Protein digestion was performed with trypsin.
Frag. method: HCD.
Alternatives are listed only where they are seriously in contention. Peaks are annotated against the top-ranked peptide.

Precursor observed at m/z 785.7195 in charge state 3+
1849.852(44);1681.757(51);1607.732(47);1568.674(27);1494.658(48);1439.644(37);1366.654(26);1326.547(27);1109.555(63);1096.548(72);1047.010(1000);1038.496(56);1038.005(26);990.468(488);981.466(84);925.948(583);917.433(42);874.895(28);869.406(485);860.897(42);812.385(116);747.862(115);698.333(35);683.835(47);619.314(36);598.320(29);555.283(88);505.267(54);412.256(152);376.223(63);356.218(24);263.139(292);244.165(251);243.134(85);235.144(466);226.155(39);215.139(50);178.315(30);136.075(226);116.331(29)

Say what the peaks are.
y2+ +PK	244.165
y4+ +PA	412.256
y6+ +GE	598.320
y10+	1109.555
y10++	555.283
y11++ +Q	619.314
y12+ +E	1366.654
y12++	683.835
y13++ +Q	747.862
y14++ +E	812.385
y15++ +N	869.406
y16++ +L	925.948
y17++ +E	990.468
y18++ +L	1047.010
y19++ +V	1096.548
b2+ +YV	263.139
b3+ +L	376.223
b4+ +E	505.267
y2-H2O+	226.155
y15-NH3++	860.897
y16-NH3++	917.433
y17-H2O++	981.466
y18-H2O++	1038.005
y18-NH3++	1038.496
a2+	235.144
int(LE-CO)	215.139
int(LE)	243.134
int(LEL)	356.218
immonium Y	136.075

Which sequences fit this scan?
{"YVLELNEQEQPREEGEPAPK": 0.99}

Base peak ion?
The ion y18++ accounts for m/z 1047.010: the last 18 residues (LELNEQEQPREEGEPAPK), charge 2+.

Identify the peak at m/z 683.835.
The signal at m/z 683.835 corresponds to y12++, namely the last 12 residues (EQPREEGEPAPK), charge 2+.

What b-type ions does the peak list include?
b2, b3 and b4.